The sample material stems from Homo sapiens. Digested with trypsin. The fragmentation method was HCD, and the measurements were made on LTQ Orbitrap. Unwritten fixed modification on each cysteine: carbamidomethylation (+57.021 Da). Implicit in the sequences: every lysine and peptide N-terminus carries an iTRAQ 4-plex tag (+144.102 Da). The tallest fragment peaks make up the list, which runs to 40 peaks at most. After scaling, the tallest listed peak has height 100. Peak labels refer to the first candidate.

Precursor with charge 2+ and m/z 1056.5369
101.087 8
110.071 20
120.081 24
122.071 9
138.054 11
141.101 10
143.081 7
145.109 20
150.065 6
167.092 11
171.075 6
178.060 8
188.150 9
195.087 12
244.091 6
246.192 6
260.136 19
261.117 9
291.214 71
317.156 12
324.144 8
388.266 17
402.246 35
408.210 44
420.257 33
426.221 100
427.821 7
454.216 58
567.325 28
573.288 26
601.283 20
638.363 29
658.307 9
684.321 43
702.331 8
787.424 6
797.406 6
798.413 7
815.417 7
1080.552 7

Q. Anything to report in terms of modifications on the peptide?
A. No, nothing to report.

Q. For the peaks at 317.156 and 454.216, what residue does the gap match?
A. The spacing of 137.060 matches histidine (H), whose residue mass is 137.059.

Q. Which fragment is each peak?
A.
  291.21 y1
  420.26 y2
  567.33 y3
  638.36 y4
  260.14 b1
  317.16 b2
  454.22 b3
  601.28 b4
  702.33 b5
  815.42 b6
  402.25 y2-H2O
  684.32 b5-H2O
  797.41 b6-H2O
  426.22 a3
  573.29 a4
  787.42 a6
  167.09 int. GH-CO
  195.09 int. GH
  244.09 int. NE
  110.07 immonium H
  120.08 immonium F
  145.11 whole tag

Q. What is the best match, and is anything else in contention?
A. DGHFTLFAPTNEAFEK (very high)